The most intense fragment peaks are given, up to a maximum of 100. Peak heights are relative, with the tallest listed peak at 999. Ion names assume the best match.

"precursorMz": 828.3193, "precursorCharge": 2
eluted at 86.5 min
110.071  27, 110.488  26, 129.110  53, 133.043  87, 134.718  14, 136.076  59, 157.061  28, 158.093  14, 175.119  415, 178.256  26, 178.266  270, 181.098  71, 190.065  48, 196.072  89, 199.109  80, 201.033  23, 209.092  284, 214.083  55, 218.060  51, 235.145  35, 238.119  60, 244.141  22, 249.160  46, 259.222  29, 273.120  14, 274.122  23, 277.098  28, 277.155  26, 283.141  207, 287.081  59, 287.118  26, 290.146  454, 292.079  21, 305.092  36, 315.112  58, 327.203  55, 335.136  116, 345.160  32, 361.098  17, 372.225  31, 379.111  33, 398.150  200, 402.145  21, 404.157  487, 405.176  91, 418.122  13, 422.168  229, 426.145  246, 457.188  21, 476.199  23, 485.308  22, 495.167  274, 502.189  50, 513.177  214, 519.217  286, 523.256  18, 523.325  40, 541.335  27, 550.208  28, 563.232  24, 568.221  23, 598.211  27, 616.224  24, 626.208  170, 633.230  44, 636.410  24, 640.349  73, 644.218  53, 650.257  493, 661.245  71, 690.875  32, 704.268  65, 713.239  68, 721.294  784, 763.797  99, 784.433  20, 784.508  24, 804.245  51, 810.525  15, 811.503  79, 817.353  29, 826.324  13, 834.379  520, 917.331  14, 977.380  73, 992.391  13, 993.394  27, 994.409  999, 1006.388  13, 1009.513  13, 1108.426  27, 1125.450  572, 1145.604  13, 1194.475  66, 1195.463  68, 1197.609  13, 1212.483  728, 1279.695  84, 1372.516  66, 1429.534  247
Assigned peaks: 175.119 y1 +R; 290.146 y2 +D; 405.176 y3 +D; 519.217 y4 +N; 650.257 y5 +M; 721.294 y6 +A; 834.379 y7 +L; 994.409 y8 +C[Carbamidomethyl]; 1125.450 y9 +M; 563.232 y9²⁺; 1212.483 y10 +S; 1372.516 y11 +C[Carbamidomethyl]; 1429.534 y12 +G; 763.797 y13²⁺ +P; 1006.388 b9; 158.093 y1-NH3; 273.120 y2-NH3; 502.189 y4-NH3; 633.230 y5-NH3; 704.268 y6-NH3; 817.353 y7-NH3; 977.380 y8-NH3; 1108.426 y9-NH3; 1194.475 y10-H2O; 1195.463 y10-NH3; 209.092 b2-H2O; 426.145 b4-H2O; 513.177 b5-H2O; 644.218 b6-H2O; 804.245 b7-H2O; 917.331 b8-H2O; 199.109 a2; 190.065 internal-GC[Carbamidomethyl]-CO; 218.060 internal-GC[Carbamidomethyl]; 274.122 internal-C[Carbamidomethyl]L; 287.081 internal-GC[Carbamidomethyl]S-H2O; 292.079 internal-MC[Carbamidomethyl]; 305.092 internal-GC[Carbamidomethyl]S; 315.112 internal-PGC[Carbamidomethyl]; 345.160 internal-C[Carbamidomethyl]LA; 361.098 internal-C[Carbamidomethyl]SM-H2O; 379.111 internal-C[Carbamidomethyl]SM; 402.145 internal-PGC[Carbamidomethyl]S; 476.199 internal-MC[Carbamidomethyl]LA; 133.043 imm(C(cam))
Proposed peptides:
- EPGC[Carbamidomethyl]SMC[Carbamidomethyl]LAMNDDR, probability 0.99
Modified residues: carbamidomethylation on C4 and carbamidomethylation on C7; Elemental formula: C62H102N20O25S4; Theoretical neutral mass: 1654.6208 Da; Precursor mass error: +2.0 ppm; Backbone bonds with an ion: 13 of 13; Protein: 3-isopropylmalate dehydratase large subunit (leuC, Q2K376); Taxon: Rhizobium etli; Observed mass: 1654.624 Da; Residues the ladder does not order: none

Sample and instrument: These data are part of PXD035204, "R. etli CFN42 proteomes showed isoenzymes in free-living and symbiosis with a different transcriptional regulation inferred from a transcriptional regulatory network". Source organism: Rhizobium etli CFN 42. Digested with trypsin. Spectra from LTQ, fragmentation method HCD.